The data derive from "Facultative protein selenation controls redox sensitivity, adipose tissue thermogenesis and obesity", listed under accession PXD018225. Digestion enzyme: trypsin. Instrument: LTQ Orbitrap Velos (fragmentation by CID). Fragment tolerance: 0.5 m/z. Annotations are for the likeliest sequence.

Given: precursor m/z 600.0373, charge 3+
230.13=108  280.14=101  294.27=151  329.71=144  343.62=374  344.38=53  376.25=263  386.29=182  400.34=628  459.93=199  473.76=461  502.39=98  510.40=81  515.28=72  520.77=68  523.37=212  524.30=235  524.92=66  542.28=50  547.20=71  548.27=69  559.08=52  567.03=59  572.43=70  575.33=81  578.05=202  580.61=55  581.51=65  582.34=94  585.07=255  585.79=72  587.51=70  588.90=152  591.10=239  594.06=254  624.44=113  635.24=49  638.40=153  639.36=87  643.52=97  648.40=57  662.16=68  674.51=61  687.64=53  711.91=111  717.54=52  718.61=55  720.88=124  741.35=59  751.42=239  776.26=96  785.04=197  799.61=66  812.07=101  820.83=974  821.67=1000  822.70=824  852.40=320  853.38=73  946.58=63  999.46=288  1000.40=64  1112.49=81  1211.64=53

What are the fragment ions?
294.27: b1²⁺, 343.62: b2²⁺, 376.25: y1, 400.34: b3²⁺, 473.76: b4²⁺, 515.28: b5-H2O²⁺, 523.37: y2, 524.30: b5²⁺, 587.51: b1, 594.06: prec-H2O³⁺, 638.40: b6²⁺, 711.91: b7²⁺, 751.42: y3, 799.61: b3, 852.40: y4, 853.38: y4 M+1, 946.58: b4, 999.46: y5, 1000.40: y5 M+1, 1112.49: y6, 1211.64: y7

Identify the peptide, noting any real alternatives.
[+229.1629]-K[+229.1629]VLFTC[+125.0477]FK[+229.1629] (high, 99%)

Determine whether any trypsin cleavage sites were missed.
The enzyme failed to cut after K1, giving a count of 1.

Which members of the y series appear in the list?
y1, y2, y3, y4, y5, y6 and y7.

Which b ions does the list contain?
b1, b2, b3, b4, b5, b6 and b7.

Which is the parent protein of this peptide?
DNA topoisomerase 2-alpha (Top2a, Q01320), residues 727 to 734; number of other genes with the same peptide: 1.